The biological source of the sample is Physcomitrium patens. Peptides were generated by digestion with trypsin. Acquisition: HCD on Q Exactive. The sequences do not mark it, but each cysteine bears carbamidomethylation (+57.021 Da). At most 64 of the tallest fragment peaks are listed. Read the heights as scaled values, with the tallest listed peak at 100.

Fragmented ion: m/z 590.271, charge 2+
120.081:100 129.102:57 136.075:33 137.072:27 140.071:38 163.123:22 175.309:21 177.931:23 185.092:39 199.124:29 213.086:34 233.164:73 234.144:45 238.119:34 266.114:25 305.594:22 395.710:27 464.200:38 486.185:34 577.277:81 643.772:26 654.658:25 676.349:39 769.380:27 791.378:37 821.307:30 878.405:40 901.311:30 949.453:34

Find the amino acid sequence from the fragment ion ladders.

The precursor ion (m/z 590.271, charge 2+) has a neutral mass of 1178.527 Da.

The y ladder begins at 19.018 (water plus a proton) and is read from the C-terminus:
y2 234.144: +215.126 = a gap that may be K + S (this step gives no order)
y4 464.200: +230.056 = maybe D + D
y5 577.277: +113.077 = L/I
y6 676.349: +99.072 = V
y7 791.378: +115.029 = D
y8 878.405: +87.027 = S
y9 949.453: +71.048 = A
Intact peptide (MH+) less the final y ion: 230.08 = a gap that may be E + T (this step gives no order)

Result: <gap 230.08>ASDVL<gap 230.056><gap 215.126>, incomplete where a mass is shown. Read L as L or I.

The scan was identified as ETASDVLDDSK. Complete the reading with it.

Gap 230.08 -> ET (230.090)
Gap 230.056 -> DD (230.054)
Gap 215.126 -> SK (215.127)
Its calculated mass is 1178.530 Da, and the precursor gives 1178.527.

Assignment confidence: almost certain, 99%
Peak annotations:
m/z 577.277: y5
m/z 129.102: y1-H2O
m/z 234.144: y2
m/z 878.405: y8
m/z 676.349: y6
m/z 464.200: y4
m/z 791.378: y7
m/z 949.453: y9
m/z 486.185: b5-H2O
m/z 213.086: b2-H2O